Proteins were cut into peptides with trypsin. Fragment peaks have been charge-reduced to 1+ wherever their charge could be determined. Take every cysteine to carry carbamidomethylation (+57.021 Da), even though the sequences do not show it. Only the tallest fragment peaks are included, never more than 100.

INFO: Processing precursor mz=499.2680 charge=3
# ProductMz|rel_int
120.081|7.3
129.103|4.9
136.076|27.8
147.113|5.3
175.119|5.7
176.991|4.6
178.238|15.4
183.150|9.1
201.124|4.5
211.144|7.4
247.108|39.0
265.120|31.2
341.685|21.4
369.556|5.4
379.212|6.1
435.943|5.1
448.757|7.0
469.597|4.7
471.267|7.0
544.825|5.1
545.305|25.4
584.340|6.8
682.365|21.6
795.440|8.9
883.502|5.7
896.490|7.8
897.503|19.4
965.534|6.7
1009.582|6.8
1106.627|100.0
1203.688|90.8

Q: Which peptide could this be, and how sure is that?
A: EYPPLTLHELQR
Assignment confidence: confident

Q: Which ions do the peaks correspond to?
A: {"1106.627": "y9", "1203.688": "y10", "265.120": "a2", "136.076": "imm Y", "545.305": "y4", "682.365": "y5", "341.685": "y5++", "183.150": "PL-CO internal", "795.440": "y6", "896.490": "y7", "211.144": "PL internal", "448.757": "y7++", "1009.582": "y8", "175.119": "y1"}

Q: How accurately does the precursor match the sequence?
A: theoretical_mz=499.2683; error=-0.6 ppm.